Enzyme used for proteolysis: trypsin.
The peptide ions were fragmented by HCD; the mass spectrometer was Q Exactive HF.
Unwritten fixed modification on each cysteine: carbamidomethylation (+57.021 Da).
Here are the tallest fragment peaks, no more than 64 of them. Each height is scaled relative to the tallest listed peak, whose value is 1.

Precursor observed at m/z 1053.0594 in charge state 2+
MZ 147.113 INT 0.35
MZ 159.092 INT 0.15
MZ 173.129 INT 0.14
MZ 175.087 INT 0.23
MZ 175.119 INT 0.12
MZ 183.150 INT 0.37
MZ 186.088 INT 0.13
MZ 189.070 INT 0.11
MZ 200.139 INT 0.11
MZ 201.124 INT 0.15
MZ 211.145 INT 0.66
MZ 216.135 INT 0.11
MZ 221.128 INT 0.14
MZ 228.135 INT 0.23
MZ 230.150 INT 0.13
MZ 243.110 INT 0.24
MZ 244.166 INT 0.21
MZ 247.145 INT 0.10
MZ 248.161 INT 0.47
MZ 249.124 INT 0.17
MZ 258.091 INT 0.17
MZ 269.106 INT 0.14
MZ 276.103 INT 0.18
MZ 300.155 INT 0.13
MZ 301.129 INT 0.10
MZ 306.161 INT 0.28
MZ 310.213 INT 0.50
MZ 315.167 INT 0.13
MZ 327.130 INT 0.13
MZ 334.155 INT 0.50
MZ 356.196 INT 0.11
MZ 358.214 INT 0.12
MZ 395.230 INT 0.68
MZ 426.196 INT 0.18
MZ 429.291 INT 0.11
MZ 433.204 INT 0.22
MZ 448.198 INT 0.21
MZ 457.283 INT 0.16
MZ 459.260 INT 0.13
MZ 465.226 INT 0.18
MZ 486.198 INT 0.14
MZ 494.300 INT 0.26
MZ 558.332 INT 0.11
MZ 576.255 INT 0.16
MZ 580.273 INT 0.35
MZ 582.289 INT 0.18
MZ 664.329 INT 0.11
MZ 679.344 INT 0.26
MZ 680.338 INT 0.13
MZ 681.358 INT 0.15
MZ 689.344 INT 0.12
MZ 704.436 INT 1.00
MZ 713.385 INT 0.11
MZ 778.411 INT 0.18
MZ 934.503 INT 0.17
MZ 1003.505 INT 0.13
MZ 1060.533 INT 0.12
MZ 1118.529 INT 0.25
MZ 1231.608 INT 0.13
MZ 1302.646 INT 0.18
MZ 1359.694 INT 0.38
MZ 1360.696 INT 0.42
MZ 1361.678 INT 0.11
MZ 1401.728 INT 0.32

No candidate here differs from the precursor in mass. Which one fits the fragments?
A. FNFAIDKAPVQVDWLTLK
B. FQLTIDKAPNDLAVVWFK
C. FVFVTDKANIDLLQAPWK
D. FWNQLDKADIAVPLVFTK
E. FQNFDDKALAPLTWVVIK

D

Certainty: 99%
Ion assignments: y1+ at 147.11; y2+ at 248.16; y3+ at 395.23; y4+ at 494.30; y6+ at 704.44; b2+ at 334.16; b3+ at 448.20; b4+ at 576.26; b5+ at 689.34; b8+ at 1003.51; b9+ at 1118.53; b10+ at 1231.61; b11+ at 1302.65; b12+ at 1401.73; y2-H2O+ at 230.15; a2+ at 306.16; ADI internal at 300.16; VPL internal at 310.21; DKA internal at 315.17; NQL internal at 356.20; PLVF internal at 457.28; PLVFT internal at 558.33; W immonium at 159.09
Probable second peptide in the scan: GMSLNLEPDNVGVVVFGNDK (2+), giving b2+ at 189.07; b3+ at 276.10; y4+ at 433.20; y5+ at 580.27; y6+ at 679.34; y7+ at 778.41; y9+ at 934.50; y13+ at 1359.69